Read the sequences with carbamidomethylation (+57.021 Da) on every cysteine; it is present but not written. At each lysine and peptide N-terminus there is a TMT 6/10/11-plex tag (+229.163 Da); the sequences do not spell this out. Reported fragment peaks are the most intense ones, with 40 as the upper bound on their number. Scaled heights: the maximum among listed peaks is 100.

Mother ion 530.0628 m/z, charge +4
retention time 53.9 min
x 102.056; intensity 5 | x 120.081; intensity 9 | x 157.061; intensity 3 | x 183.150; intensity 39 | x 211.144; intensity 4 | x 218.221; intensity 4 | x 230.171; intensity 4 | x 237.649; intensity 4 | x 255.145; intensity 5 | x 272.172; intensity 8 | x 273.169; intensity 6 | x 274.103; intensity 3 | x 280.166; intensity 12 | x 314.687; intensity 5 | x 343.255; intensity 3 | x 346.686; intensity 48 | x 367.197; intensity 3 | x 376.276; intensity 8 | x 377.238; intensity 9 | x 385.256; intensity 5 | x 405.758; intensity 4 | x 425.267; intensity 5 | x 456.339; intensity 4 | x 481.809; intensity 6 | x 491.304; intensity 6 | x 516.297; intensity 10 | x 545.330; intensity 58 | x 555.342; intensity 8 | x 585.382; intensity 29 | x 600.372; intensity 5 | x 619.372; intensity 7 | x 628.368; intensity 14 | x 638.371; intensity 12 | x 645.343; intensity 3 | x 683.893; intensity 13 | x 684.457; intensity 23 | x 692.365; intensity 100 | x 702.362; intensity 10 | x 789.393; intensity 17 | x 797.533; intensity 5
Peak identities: 102.056 E immonium, 120.081 F immonium, 230.171 tag ion, 376.276 y1, 377.238 b1, 425.267 b3²⁺, 481.809 b4²⁺, 491.304 y2, 555.342 b5²⁺, 619.372 b6²⁺, 638.371 y3, 683.893 b7²⁺, 692.365 y9²⁺
Top candidate: FKDIFQEIFDK
Chance of being right: 0.99
Also possible: nothing close
PTMs: only the fixed ones | Monoisotopic mass: 2116.2177 Da | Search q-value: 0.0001 | Taxon: Rattus norvegicus | Measured neutral mass: 2116.222 Da | Residues the ladder does not order: none

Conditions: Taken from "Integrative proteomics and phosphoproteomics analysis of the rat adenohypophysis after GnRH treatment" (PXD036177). Source organism: Rattus norvegicus. The sample: material: adenohypophysis; multiplexed conditions: negative control and GnRH (gonadorelin) treated. Protease: trypsin. The spectra come from Q Exactive HF, and fragmentation was by HCD.